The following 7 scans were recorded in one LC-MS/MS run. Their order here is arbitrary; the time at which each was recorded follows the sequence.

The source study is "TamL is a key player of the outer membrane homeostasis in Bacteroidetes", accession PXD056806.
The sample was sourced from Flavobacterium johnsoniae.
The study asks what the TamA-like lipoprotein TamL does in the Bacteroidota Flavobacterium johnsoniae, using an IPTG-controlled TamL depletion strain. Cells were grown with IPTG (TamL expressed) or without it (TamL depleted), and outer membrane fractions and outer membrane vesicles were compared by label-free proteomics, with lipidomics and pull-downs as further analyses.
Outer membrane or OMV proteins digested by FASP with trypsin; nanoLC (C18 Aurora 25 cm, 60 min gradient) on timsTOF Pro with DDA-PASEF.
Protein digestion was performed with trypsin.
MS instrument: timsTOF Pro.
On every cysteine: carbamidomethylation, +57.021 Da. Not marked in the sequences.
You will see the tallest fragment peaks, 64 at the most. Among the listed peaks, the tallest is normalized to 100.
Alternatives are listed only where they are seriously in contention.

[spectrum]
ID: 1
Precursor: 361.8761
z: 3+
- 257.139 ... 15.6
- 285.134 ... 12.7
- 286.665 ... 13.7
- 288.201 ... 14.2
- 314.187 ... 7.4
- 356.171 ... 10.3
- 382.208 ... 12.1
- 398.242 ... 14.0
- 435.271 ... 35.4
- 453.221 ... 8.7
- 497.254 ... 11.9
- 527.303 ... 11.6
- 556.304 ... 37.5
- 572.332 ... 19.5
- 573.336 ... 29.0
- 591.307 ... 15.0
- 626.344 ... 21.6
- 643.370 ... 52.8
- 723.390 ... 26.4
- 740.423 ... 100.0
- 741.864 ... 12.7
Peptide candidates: {"IVMPAHFLR": "confident, 99%"}
Labelled peaks: internal-HF-CO = 257.139, internal-HF = 285.134, y4^2+ = 286.665, y2 = 288.201, internal-AHF = 356.171, y3 = 435.271, internal-PAHF = 453.221, y4 = 572.332, y5-NH3 = 626.344, y5 = 643.370, y6-NH3 = 723.390, y6 = 740.423
RT: 55.9 min

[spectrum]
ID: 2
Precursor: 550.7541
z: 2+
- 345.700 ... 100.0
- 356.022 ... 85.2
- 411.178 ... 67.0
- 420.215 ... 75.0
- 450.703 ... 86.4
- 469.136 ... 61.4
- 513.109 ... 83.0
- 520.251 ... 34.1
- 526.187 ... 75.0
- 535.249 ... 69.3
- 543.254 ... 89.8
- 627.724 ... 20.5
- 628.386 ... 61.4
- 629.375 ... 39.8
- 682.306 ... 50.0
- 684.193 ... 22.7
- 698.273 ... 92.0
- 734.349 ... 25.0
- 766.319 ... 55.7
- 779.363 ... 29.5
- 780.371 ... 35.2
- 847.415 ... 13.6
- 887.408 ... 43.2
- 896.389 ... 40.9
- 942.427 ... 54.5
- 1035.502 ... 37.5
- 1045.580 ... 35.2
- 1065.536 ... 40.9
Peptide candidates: {"GTYPFDGSTR": "confident, 99%"}
Labelled peaks: y4 = 420.215, y5 = 535.249, y6 = 682.306, y7 = 779.363, y8 = 942.427
RT: 30.7 min

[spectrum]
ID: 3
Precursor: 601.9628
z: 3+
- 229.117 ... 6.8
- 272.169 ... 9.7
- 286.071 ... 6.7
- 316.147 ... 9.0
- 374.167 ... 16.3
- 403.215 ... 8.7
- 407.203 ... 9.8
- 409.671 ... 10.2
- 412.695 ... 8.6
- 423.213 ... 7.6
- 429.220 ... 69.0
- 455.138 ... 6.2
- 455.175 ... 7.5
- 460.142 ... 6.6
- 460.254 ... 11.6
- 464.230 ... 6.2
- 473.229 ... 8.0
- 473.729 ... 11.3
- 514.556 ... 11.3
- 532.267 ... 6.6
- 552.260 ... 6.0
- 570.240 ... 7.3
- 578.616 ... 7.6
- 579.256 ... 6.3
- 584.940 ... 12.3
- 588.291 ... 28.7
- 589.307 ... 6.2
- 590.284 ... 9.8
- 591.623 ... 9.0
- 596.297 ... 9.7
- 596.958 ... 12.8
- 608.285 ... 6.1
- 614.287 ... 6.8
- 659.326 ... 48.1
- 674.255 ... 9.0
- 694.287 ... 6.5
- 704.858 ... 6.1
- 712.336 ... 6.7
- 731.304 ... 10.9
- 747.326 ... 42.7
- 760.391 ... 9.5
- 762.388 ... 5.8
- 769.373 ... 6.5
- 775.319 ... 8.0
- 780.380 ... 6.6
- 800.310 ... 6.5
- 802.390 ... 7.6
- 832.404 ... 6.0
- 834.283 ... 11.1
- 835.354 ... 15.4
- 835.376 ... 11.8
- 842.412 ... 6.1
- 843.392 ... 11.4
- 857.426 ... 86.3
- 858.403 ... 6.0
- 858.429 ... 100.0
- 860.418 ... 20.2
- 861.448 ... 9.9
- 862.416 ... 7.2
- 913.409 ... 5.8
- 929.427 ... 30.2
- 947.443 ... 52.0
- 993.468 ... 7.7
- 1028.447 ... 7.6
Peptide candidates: {"QKNSSSDISPTAGQMPR": "confident, 99%"}
Labelled peaks: internal-DI = 229.117, y2 = 272.169, b7^2+ = 374.167, y3 = 403.215, y8^2+ = 429.220, y9-NH3^2+ = 464.230, y5 = 588.291, b6-H2O = 614.287, y6 = 659.326, b7 = 747.326, y7 = 760.391, b8-H2O = 842.412, b8-NH3 = 843.392, y8 = 857.426, b8 = 860.418, b9-H2O = 929.427, b9 = 947.443
RT: 21.8 min

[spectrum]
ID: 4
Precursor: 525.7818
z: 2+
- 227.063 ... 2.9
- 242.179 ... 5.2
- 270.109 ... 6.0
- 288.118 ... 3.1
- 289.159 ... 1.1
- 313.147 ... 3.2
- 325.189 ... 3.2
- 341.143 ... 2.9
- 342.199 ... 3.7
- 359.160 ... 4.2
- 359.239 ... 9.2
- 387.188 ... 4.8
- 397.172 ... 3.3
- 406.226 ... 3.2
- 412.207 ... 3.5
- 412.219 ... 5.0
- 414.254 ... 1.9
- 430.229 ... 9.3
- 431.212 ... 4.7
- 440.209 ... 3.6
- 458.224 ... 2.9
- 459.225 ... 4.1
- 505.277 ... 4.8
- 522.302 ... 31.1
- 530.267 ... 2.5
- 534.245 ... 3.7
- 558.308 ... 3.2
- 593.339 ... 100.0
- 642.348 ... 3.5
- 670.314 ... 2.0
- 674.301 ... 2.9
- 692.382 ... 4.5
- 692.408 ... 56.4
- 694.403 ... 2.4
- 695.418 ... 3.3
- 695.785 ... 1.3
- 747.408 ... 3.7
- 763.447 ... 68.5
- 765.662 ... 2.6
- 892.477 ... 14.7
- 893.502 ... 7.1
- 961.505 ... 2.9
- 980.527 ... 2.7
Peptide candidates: {"ASEAVAYALR": "confident, 99%"}
Labelled peaks: b3-H2O = 270.109, b3 = 288.118, b4-H2O = 341.143, b4 = 359.160, y3 = 359.239, internal-SEAV = 387.188, a5 = 430.229, b5-H2O = 440.209, b5 = 458.224, y4-NH3 = 505.277, y4 = 522.302, y5 = 593.339, y6 = 692.408, y7 = 763.447, y8 = 892.477, y9-H2O = 961.505
RT: 36.2 min

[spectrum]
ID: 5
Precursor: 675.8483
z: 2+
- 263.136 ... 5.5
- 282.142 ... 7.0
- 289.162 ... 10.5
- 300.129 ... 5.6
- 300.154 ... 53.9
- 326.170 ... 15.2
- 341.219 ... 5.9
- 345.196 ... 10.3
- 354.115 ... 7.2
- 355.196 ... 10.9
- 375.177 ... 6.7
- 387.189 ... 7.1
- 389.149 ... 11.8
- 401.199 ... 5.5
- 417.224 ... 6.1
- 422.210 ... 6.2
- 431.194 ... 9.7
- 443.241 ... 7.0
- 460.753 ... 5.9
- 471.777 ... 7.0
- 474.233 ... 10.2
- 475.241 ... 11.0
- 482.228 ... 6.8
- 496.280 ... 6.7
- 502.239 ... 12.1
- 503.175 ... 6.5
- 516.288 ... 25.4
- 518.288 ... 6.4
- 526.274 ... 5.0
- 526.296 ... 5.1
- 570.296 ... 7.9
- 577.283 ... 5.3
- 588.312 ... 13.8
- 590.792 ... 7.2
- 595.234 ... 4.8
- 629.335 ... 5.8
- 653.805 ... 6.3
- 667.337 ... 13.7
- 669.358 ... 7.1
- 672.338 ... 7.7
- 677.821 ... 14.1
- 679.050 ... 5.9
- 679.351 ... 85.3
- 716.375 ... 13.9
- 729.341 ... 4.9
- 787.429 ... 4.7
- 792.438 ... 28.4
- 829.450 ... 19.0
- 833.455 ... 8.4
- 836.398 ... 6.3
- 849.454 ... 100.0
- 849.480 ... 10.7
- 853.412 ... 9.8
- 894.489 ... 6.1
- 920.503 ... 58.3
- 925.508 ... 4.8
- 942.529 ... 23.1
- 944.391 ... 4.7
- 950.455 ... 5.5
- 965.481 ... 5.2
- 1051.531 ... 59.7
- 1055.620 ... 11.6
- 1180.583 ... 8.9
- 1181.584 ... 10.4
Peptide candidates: {"GLEMAGLYNINR": "confident, 99%"}
Labelled peaks: b3-H2O = 282.142, y2 = 289.162, b3 = 300.154, internal-EMAG = 389.149, b4 = 431.194, y8^2+ = 460.753, b5 = 502.239, y4 = 516.288, y9^2+ = 526.274, y10^2+ = 590.792, prec-NH3^2+ = 667.337, b7 = 672.338, y5 = 679.351, y6 = 792.438, y7 = 849.454, y8 = 920.503, y9 = 1051.531, y10 = 1180.583, y10 isotope = 1181.584
RT: 64.0 min

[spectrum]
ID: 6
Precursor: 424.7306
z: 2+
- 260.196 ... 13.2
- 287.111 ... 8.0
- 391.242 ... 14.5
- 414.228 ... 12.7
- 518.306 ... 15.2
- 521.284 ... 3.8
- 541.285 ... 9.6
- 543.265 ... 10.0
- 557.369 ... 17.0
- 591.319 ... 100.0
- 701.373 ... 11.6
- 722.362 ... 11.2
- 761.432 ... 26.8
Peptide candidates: {"SGLAEMLK": "confident, 99%"}
Labelled peaks: y2 = 260.196, y3 = 391.242, y5 = 591.319, y7 = 761.432
RT: 48.3 min

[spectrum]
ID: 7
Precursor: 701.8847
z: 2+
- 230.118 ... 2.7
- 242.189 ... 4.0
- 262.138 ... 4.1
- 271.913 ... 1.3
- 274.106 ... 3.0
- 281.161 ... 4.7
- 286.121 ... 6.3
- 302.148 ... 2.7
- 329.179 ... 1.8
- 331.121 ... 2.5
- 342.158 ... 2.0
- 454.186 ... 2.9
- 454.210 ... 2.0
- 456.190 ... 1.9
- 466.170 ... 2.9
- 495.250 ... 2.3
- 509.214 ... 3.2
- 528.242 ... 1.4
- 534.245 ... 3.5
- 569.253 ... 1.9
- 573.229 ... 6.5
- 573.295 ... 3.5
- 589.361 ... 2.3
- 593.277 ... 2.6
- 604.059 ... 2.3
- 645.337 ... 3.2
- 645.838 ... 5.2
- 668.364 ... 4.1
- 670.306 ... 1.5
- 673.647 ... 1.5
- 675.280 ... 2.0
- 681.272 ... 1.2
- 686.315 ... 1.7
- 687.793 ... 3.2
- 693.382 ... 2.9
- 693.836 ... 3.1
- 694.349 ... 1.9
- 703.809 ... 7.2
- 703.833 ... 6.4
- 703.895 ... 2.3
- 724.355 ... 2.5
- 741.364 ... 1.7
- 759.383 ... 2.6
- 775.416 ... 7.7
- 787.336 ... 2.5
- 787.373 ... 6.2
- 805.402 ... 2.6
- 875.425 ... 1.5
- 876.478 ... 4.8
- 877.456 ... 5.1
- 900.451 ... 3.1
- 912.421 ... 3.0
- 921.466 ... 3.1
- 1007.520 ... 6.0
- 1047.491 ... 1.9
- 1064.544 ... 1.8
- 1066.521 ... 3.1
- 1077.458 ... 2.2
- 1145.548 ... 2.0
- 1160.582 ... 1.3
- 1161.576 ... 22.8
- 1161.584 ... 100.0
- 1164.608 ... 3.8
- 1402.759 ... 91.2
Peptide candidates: {"LKPGMTADITIDK": "confident, 99%"}
Labelled peaks: b2 = 242.189, y2 = 262.138, y9-H2O^2+ = 495.250, y5 = 589.361, y12^2+ = 645.337, prec-NH3^2+ = 693.382, y7 = 775.416, y8 = 876.478, y9 = 1007.520, y10-NH3 = 1047.491, y10 = 1064.544, y11 = 1161.584
RT: 43.2 min